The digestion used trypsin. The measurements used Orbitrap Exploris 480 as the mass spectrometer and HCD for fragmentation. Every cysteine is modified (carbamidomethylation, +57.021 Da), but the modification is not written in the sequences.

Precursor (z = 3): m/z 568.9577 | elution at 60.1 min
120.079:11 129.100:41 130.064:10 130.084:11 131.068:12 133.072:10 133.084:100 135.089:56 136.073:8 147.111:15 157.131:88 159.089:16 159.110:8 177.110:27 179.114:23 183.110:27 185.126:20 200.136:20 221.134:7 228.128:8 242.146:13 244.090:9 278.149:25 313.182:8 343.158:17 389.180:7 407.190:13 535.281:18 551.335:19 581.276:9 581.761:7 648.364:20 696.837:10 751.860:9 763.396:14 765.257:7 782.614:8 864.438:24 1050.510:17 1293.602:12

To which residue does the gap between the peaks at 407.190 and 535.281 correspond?
A residue mass of 128.095, that of lysine (K), matches the observed gap of 128.091.

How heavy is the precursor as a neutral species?
The calculation (m/z − 1.00728) × 3 returns 1703.851 Da.

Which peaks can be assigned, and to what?
| m/z | ion |
|---|---|
| 147.111 | y_1 +K |
| 278.149 | y_2 +M |
| 407.190 | y_3 +E |
| 535.281 | y_4 +K |
| 648.364 | y_5 +I |
| 763.396 | y_6 +D |
| 864.438 | y_7 +T |
| 1050.510 | y_8 +W |
| 1293.602 | y_10 +DQ |
| 696.837 | y_11 2+ +V |
| 185.126 | b_2 +AI |
| 313.182 | b_3 +Q |
| 129.100 | y_1-H2O |
| 130.084 | y_1-NH3 |
| 131.068 | y_2-NH3 2+ |
| 389.180 | y_3-H2O |
| 581.276 | y_9-NH3 2+ |
| 751.860 | y_12-H2O 2+ |
| 157.131 | a_2 |
| 242.146 | int IQ |
| 244.090 | int DQ |
| 343.158 | int QVD |
| 159.089 | immonium W |

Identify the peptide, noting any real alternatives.
AIQVDQWTDIKEMK (confidence 99%)

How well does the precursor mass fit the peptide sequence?
From the calculated m/z, 568.9590, an error of -2.3 ppm follows.

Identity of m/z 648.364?
m/z 648.364 = y_5; the last 5 residues (IKEMK), charge 1+.

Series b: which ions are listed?
b2 and b3.